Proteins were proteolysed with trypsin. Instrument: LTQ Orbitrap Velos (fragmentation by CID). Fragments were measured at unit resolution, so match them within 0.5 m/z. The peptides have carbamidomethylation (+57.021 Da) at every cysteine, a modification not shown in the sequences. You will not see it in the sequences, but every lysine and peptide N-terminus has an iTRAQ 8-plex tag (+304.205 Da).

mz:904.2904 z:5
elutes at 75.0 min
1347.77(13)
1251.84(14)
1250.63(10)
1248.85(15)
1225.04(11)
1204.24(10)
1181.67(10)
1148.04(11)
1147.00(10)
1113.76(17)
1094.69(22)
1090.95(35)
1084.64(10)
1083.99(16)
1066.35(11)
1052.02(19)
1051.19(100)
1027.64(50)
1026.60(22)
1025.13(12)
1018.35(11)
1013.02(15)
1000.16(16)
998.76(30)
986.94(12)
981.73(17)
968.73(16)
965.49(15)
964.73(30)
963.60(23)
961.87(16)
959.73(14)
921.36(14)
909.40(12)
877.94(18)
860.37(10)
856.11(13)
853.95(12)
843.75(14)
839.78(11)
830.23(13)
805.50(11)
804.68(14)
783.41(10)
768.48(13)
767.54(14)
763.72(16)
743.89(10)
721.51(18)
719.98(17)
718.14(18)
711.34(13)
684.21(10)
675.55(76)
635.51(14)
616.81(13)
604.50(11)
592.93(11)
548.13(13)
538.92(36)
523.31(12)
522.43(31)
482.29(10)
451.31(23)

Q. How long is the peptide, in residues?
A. 36 residues long.

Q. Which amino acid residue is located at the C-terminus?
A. K = lysine.

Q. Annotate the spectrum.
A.
| m/z | ion |
|---|---|
| 451.31 | y1 |
| 522.43 | y2 |
| 635.51 | y3 |
| 839.78 | y12++ |
| 1090.95 | y16++ |
| 1027.64 | y25+++ |
| 1051.19 | y26+++ |
| 604.50 | b3 |
| 767.54 | b4 |
| 981.73 | b6 |
| 1094.69 | b7 |
| 1181.67 | b8 |
| 963.60 | b6-H2O |
| 523.31 | y2 M+1 |

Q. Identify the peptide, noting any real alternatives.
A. AVEYLTLSSVASTDVLATVLEEM(ox)PPFPERESSILAK
Confidence: very strong, 99%